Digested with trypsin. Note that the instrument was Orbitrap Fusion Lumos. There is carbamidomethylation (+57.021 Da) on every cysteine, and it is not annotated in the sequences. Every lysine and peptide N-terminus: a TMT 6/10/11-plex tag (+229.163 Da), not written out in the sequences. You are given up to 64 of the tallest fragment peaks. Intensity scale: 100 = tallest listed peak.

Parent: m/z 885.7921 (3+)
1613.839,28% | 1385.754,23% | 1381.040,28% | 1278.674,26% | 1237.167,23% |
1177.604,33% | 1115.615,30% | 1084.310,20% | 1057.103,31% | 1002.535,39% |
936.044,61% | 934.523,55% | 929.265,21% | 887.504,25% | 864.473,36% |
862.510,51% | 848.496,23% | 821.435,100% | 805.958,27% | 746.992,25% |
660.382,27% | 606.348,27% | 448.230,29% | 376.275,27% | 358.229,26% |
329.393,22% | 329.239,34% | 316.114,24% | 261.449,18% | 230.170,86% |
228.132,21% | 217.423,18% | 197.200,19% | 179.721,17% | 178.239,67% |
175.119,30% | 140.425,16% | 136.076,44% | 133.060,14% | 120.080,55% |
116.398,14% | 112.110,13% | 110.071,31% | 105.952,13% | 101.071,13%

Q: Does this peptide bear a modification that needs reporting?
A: None.

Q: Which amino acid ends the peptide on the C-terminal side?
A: That is arginine (R).

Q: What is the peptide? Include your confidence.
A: QFTSQLQDEAYLDQVVLSWR [0.99]

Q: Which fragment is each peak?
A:
* 175.119 = y1
* 448.230 = y3
* 660.382 = y5
* 887.504 = y7
* 1002.535 = y8
* 1115.615 = y9
* 1278.674 = y10
* 358.229 = b1
* 606.348 = b3
* 821.435 = b5
* 934.523 = b6
* 1177.604 = b8
* 316.114 = int(DEA)
* 101.071 = Imm-Q
* 120.080 = Imm-F
* 136.076 = Imm-Y
* 230.170 = intact tag

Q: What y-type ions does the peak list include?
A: y1, y3, y5, y7, y8, y9 and y10.

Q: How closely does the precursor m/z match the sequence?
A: theoretical_mz=885.7921; error=+0.1 ppm.

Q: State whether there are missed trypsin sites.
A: None.

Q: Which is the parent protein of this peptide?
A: VWFA domain-containing protein (COL6A2, A0ABI8AFK9), residues 80 to 99.